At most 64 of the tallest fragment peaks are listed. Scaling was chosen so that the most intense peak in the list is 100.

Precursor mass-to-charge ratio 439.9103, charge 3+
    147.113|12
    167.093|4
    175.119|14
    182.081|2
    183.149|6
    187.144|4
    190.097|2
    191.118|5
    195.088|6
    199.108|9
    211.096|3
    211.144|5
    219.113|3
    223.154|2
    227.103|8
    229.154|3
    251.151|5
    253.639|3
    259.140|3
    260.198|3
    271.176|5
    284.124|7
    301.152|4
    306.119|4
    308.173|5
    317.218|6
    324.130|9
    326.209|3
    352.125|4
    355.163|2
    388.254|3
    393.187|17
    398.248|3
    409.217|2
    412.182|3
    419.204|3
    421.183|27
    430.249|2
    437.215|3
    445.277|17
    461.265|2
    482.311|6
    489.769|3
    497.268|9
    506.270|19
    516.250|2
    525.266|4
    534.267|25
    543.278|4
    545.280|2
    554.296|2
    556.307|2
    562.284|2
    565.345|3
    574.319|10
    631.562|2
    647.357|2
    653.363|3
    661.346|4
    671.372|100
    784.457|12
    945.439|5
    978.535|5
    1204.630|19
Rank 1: LPEGHLPEGAGLK (confidence 99%)
Mods: none; Precursor mass error: +0.2 ppm; Explained intensity: 74%; Cleavages seen: 12 of 12; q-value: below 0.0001; Taxon: Homo sapiens
Peak labels:
    147.113|12 = y1
    167.093|4 = internal-GH-CO
    175.119|14 = n/a
    182.081|2 = n/a
    183.149|6 = a2
    187.144|4 = n/a
    190.097|2 = n/a
    191.118|5 = n/a
    195.088|6 = internal-GH
    199.108|9 = internal-PE-CO
    211.096|3 = n/a
    211.144|5 = b2
    219.113|3 = n/a
    223.154|2 = internal-HL-CO
    227.103|8 = internal-PE
    229.154|3 = n/a
    251.151|5 = internal-HL
    253.639|3 = n/a
    259.140|3 = n/a
    260.198|3 = y2
    271.176|5 = n/a
    284.124|7 = internal-PEG
    301.152|4 = n/a
    306.119|4 = internal-EGH-H2O
    308.173|5 = internal-GHL
    317.218|6 = y3
    324.130|9 = internal-EGH
    326.209|3 = n/a
    352.125|4 = n/a
    355.163|2 = internal-PEGA
    388.254|3 = y4
    393.187|17 = n/a
    398.248|3 = n/a
    409.217|2 = n/a
    412.182|3 = internal-PEGAG
    419.204|3 = n/a
    421.183|27 = internal-PEGH
    430.249|2 = n/a
    437.215|3 = internal-EGHL
    445.277|17 = y5
    461.265|2 = y9^2
    482.311|6 = n/a
    489.769|3 = y10^2
    497.268|9 = n/a
    506.270|19 = a5
    516.250|2 = n/a
    525.266|4 = internal-PEGAGL
    534.267|25 = b5
    543.278|4 = n/a
    545.280|2 = n/a
    554.296|2 = y11^2
    556.307|2 = y6-H2O
    562.284|2 = n/a
    565.345|3 = n/a
    574.319|10 = y6
    631.562|2 = n/a
    647.357|2 = b6
    653.363|3 = y7-H2O
    661.346|4 = n/a
    671.372|100 = y7
    784.457|12 = y8
    945.439|5 = n/a
    978.535|5 = y10
    1204.630|19 = y12

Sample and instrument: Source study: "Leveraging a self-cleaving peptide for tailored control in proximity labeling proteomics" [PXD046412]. Derived from Homo sapiens. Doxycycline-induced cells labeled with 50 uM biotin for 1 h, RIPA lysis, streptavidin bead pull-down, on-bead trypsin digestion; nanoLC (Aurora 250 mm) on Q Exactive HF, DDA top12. The sample: material: cells; extract: streptavidin pull-down of biotinylated proteins. The protein sample was treated with trypsin for digestion. The instrument in this experiment was Q Exactive HF. Where isotope peaks gave a fragment's charge, it was converted to its singly charged m/z.